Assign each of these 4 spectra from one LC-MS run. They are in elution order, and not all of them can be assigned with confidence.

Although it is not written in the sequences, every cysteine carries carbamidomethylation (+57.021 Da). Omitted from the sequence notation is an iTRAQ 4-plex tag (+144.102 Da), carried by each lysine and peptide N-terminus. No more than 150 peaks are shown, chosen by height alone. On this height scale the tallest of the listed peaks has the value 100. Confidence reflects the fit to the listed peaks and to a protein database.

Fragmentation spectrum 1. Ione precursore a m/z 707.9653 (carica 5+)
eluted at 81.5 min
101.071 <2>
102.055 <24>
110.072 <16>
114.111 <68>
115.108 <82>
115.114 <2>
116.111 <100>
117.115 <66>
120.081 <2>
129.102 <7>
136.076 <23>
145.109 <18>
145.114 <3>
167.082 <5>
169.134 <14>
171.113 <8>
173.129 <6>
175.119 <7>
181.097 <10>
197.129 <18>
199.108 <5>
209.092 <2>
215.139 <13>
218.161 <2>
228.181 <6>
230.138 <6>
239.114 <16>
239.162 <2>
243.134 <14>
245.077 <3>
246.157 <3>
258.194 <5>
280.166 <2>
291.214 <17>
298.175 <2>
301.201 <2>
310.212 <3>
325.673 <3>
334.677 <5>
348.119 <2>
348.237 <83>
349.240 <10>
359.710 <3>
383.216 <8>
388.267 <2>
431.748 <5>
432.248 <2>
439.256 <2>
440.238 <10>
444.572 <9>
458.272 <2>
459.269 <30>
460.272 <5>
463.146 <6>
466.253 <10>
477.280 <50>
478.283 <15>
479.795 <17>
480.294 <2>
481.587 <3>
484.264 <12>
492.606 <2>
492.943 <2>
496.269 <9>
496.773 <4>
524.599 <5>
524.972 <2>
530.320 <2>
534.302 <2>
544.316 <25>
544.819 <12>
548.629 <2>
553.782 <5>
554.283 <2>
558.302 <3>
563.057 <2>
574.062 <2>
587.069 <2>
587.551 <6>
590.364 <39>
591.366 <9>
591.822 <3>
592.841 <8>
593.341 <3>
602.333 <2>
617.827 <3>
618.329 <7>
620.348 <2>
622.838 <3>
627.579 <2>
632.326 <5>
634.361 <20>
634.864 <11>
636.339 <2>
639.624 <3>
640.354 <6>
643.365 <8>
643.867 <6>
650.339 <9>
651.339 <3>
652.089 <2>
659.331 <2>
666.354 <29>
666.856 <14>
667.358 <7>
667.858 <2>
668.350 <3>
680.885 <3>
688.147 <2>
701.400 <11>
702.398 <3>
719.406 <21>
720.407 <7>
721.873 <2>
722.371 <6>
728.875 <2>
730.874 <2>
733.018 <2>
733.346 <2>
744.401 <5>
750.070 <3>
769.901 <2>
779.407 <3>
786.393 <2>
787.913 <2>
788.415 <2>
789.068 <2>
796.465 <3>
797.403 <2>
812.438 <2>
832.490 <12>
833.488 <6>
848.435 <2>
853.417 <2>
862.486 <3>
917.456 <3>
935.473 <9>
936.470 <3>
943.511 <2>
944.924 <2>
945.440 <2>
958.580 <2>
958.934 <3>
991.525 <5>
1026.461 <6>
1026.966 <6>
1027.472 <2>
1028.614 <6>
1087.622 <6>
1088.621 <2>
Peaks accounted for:
116.111 reporter
348.237 y2
115.108 reporter
114.111 reporter
117.115 reporter
477.280 y3
590.364 y4
459.269 y3-18
102.055 E immonium
719.406 y5
197.129 internal PV
145.109 whole tag
291.214 y1
110.072 H immonium
239.114 internal HT
478.283 y3 M+1
169.134 internal PV-28
243.134 internal LE
215.139 internal LE-28
832.490 y6
484.264 b3
701.400 y5-18
466.253 b3-18
181.097 internal TP-18
349.240 y2 M+1
650.339 b5-18
591.366 y4 M+1
935.473 b8-98
383.216 b2
171.113 internal TP-28
720.407 y5 M+1
640.354 a5
1028.614 y8
833.488 y6 M+1
230.138 y3-18^2
460.272 y3-18 M+1
199.108 internal TP
334.677 b5^2
325.673 b5-18^2
310.212 internal PVL
702.398 y5-18 M+1
246.157 b1
651.339 b5-18 M+1
668.350 b5
936.470 b8-98 M+1
115.114 reporter
101.071 Q immonium
439.256 internal PVLE
218.161 a1
848.435 b7-18
Best candidate: THTPSPTS[+79.9663]PKSNSPQKHT[+79.9663]PVLELEGK as its M+2 isotope [30%]; THTPSPTS[+79.9663]PKSNS[+79.9663]PQKHTPVLELEGK as its M+2 isotope [15%]; THTPSPTSPKSNS[+79.9663]PQKHT[+79.9663]PVLELEGK as its M+2 isotope [10%]; THTPSPT[+79.9663]SPKSNSPQKHT[+79.9663]PVLELEGK as its M+2 isotope [5%]; something unlisted [40%]
Too few site-determining ions to place the modification firmly.
Measured neutral mass: 3534.790 Da (M+2 peak)

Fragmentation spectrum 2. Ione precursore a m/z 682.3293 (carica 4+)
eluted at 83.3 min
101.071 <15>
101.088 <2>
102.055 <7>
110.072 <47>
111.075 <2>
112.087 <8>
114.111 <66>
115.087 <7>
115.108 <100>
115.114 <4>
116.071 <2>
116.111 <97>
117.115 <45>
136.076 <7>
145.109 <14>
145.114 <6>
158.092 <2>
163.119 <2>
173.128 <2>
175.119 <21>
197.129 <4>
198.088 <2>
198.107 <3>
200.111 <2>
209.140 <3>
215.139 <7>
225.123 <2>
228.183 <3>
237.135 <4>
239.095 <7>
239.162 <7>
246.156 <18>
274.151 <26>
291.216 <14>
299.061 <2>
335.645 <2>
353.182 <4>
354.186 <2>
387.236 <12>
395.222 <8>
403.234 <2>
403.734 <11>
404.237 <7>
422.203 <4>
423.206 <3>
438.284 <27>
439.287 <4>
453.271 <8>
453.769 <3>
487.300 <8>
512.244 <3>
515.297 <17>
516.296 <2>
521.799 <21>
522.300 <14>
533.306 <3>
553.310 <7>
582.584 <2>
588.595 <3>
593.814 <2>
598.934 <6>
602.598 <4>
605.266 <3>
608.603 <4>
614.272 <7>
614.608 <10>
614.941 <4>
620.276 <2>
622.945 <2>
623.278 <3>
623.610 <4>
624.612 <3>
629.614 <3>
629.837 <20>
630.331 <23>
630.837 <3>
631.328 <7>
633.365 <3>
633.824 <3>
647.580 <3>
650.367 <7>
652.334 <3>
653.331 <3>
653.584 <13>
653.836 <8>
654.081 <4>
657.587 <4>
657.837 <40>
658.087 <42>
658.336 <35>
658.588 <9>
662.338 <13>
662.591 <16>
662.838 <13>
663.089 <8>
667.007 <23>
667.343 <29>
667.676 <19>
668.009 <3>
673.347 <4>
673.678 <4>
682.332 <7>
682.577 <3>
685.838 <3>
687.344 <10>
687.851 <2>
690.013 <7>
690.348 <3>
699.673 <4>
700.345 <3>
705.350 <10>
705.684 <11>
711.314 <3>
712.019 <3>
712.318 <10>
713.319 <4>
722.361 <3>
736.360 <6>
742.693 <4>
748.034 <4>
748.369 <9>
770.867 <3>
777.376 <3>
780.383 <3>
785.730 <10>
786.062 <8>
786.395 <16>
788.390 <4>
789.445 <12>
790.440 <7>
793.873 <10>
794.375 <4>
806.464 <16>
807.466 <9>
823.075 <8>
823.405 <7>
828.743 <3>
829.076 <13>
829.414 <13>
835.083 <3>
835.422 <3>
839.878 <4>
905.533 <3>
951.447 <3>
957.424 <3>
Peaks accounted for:
115.108 reporter
116.111 reporter
114.111 reporter
110.072 H immonium
117.115 reporter
658.087 prec-98^4 M+1
657.837 prec-98^4
658.336 prec-98^4 M+2
438.284 y2
274.151 b1
521.799 y7^2
629.837 y9^2
246.156 a1
515.297 b3
806.464 y5
101.071 Q immonium
291.216 y1
145.109 whole tag
522.300 y7^2 M+1
789.445 y5-17
387.236 b2
403.734 y5^2
687.344 b5
793.873 b13-98^2
807.466 y5 M+1
658.588 prec-98^4 M+3
487.300 a3
112.087 R-17 immonium
453.271 y6^2
395.222 y5-17^2
682.332 prec^4
553.310 y3
102.055 E immonium
404.237 y5^2 M+1
197.129 internal VP
439.287 y2 M+1
699.673 y16^3
115.114 reporter
237.135 internal HV
794.375 b13-98^2 M+1
685.838 b11-98^2
905.533 y6
682.577 prec^4 M+1
453.769 y6^2 M+1
209.140 internal HV-28
516.296 b3 M+1
111.075 H immonium M+1
Best candidate: EIQN[+0.9840]GT[+79.9663]LRESDSEHVPRDFK [90%]
Chemical formula: C107[13C]6H181N32[15N]2O42P; Measured neutral mass: 2725.288 Da

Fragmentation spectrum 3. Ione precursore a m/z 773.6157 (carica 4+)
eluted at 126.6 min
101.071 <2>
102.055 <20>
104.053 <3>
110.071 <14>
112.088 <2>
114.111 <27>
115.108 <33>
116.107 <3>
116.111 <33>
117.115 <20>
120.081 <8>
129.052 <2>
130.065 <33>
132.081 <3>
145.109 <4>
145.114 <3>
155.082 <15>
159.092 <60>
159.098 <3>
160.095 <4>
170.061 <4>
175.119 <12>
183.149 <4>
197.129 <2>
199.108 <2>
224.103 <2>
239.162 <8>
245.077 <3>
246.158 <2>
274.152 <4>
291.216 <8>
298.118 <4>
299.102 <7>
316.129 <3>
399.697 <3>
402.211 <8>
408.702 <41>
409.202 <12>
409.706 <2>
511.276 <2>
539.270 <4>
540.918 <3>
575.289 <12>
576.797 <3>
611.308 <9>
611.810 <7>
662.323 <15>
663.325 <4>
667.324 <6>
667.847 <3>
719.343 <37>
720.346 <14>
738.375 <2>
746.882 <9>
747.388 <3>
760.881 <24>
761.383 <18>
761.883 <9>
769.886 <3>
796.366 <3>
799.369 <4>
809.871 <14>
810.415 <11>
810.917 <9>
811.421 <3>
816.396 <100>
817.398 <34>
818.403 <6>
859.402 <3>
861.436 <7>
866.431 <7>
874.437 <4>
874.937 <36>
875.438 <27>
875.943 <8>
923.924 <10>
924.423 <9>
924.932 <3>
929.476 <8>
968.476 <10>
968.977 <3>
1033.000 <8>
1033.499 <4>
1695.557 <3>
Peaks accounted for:
816.396 y8
159.092 W immonium
408.702 y8^2
719.343 y7
874.937 b14-98^2
817.398 y8 M+1
116.111 reporter
115.108 reporter
875.438 b14-98^2 M+1
114.111 reporter
760.881 b12-98^2
102.055 E immonium
117.115 reporter
761.383 b12-98^2 M+1
662.323 y6
155.082 internal PG
110.071 H immonium
809.871 b12^2
720.346 y7 M+1
575.289 y5
175.119 y1
409.202 y8^2 M+1
810.415 b13-98^2
923.924 b14^2
810.917 b13-98^2 M+1
611.308 b9-98^2
761.883 b12-98^2 M+2
924.423 b14^2 M+1
875.943 b14-98^2 M+2
402.211 b2
929.476 y9
611.810 b9-98^2 M+1
818.403 y8 M+2
667.324 b4
298.118 internal EW-18
799.369 y8-17
539.270 b3
145.109 whole tag
663.325 y6 M+1
160.095 W immonium M+1
274.152 b1
399.697 y8-18^2
667.847 b10-98^2
796.366 b5
811.421 b13-98^2 M+2
924.932 b14^2 M+2
859.402 b13^2
576.797 b8^2
116.107 reporter
316.129 internal EW
511.276 a3
409.706 y8^2 M+2
246.158 a1
101.071 Q immonium
112.088 R-17 immonium
Best candidate: EQHQESLRS[+79.9663]LGEVEWELPGSGSQQR as its M+1 isotope [80%]; EQHQES[+79.9663]LRSLGEVEWELPGSGSQQR as its M+1 isotope [15%]
Too few site-determining ions to place the modification firmly.
Measured neutral mass: 3090.434 Da (M+1 peak)

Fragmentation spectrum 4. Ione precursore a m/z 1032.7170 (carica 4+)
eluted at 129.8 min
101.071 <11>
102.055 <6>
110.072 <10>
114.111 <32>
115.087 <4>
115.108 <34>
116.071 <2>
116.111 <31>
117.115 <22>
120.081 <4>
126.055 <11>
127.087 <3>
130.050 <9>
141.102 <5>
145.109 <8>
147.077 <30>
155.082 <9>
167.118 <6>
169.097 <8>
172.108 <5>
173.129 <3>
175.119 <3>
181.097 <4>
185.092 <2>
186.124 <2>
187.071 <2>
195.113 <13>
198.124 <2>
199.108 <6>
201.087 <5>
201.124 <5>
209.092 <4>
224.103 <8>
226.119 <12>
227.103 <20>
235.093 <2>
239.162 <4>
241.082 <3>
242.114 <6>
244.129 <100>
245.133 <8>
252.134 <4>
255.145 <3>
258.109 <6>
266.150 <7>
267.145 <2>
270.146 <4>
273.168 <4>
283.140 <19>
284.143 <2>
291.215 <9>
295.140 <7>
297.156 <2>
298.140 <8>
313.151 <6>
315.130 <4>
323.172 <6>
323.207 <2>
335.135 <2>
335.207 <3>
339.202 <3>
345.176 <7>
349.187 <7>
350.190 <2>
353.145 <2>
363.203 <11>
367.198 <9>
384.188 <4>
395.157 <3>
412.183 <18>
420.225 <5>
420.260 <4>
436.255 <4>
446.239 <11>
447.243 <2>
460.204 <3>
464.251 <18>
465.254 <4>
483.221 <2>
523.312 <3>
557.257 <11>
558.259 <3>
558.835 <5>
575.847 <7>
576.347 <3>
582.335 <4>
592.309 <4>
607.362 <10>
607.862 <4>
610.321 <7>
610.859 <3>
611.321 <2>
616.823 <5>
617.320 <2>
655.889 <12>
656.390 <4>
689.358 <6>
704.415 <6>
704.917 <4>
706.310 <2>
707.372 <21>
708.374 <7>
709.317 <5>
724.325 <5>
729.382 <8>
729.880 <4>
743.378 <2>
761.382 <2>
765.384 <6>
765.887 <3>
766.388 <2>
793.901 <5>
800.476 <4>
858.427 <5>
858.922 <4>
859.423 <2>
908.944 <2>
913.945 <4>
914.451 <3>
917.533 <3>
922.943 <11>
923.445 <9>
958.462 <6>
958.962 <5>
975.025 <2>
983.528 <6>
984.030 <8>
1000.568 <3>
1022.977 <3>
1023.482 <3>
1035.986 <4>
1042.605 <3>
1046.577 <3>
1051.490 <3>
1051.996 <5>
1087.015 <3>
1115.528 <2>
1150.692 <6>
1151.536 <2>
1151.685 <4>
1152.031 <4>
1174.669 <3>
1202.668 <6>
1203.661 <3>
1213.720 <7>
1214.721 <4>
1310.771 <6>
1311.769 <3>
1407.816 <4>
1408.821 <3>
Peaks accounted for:
244.129 y2
115.108 reporter
114.111 reporter
116.111 reporter
147.077 y1
117.115 reporter
707.372 y7
227.103 y2-17
283.140 internal PGQ
412.183 internal PGQE
464.251 internal PPPAT
226.119 y2-18
363.203 internal APPP
101.071 Q immonium
922.943 b15-98^2
130.050 y1-17
367.198 internal PPAT
923.445 b15-98^2 M+1
729.382 b12-98^2
245.133 y2 M+1
145.109 whole tag
298.140 internal AEP
224.103 internal PGS-18
708.374 y7 M+1
345.176 y3
266.150 internal APP
610.321 y6
313.151 internal PGSA
102.055 E immonium
689.358 y7-18
1202.668 b9
258.109 internal AEG
958.462 b16-98^2
242.114 internal PGS
1051.996 b18-98^2 M+1
858.427 b14-98^2
958.962 b16-98^2 M+1
793.901 b13-98^2
592.309 y6-18
858.922 b14-98^2 M+1
120.081 F immonium
273.168 b1
252.134 internal PAT-18
315.130 internal GQE
465.254 internal PPPAT M+1
729.880 b12-98^2 M+1
1152.031 b20-98^2 M+1
270.146 internal PAT
1022.977 b17-98^2
1023.482 b17-98^2 M+1
1087.015 b19-98^2
1051.490 b18-98^2
1046.577 b7
917.533 b6
1203.661 b9 M+1
1174.669 a9
761.382 y8-17
611.321 y6 M+1
859.423 b14-98^2 M+2
1151.536 b20-98^2
284.143 internal PGQ M+1
Best candidate: QVFRLEEGVAS[+79.9663]DEEEAEGAEPGSAPGQEPEAPPPATPQ as its M+1 isotope [80%]; QVFRLEEGVAS[+79.9663]DEEEAEGAEPGSAPGQ[+0.9840]EPEAPPPATPQ [5%]
The extra dalton could be deamidation or an isotope peak.
Measured neutral mass: 4126.839 Da (M+1 peak)

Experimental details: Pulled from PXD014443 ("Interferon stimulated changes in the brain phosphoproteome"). The sample was obtained from Mus musculus. The study asks how type I interferon (IFN-α) changes protein phosphorylation in the brain. Primary mouse microglia and astrocytes were treated with IFN-α for 0, 5, 15 and 30 min, and cerebella of transgenic GIFN39 mice with brain-targeted IFN-α production were compared with wild-type mice. Conditions were multiplexed with isobaric labels, and peptides were split into phospho-enriched and non-phosphorylated populations with HILIC fractionation. Urea/thiourea lysis, reduction/alkylation, trypsin digestion, 4-plex iTRAQ labelling, phosphopeptide enrichment into single, multi and non-phosphorylated pools, offline HILIC fractionation (10 fractions), DDA on Q Exactive Plus. Digest: trypsin.